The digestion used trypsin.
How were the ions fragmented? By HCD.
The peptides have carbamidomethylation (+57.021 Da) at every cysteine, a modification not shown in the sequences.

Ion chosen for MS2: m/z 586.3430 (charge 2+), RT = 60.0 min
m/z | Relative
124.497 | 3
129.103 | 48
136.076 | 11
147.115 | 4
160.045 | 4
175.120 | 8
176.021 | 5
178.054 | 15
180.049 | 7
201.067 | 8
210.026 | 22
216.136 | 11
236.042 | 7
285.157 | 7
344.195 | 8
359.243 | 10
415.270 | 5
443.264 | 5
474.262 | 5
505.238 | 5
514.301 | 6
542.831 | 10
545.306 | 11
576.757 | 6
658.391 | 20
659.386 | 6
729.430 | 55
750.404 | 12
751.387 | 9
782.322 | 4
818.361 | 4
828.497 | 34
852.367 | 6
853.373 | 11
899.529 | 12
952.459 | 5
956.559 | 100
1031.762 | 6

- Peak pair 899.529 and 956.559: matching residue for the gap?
  Gap: 57.030 | Match: glycine (G) | Residue mass: 57.021

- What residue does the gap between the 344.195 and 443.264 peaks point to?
  The residue matching the gap of 99.069 is valine (V), residue mass 99.068.

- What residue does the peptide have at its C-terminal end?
  Arginine (R).

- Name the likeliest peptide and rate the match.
  SKGAVAIADAIR 99%

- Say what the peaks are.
  956.559 = y10, 729.430 = y7, 828.497 = y8, 658.391 = y6, 899.529 = y9, 216.136 = b2, 545.306 = y5, 359.243 = y3, 542.831 = y11^2+, 175.120 = y1, 344.195 = b4, 514.301 = b6, 415.270 = a5, 443.264 = b5

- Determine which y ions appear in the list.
  y1, y3, y5, y6, y7, y8, y9, y10 and y11.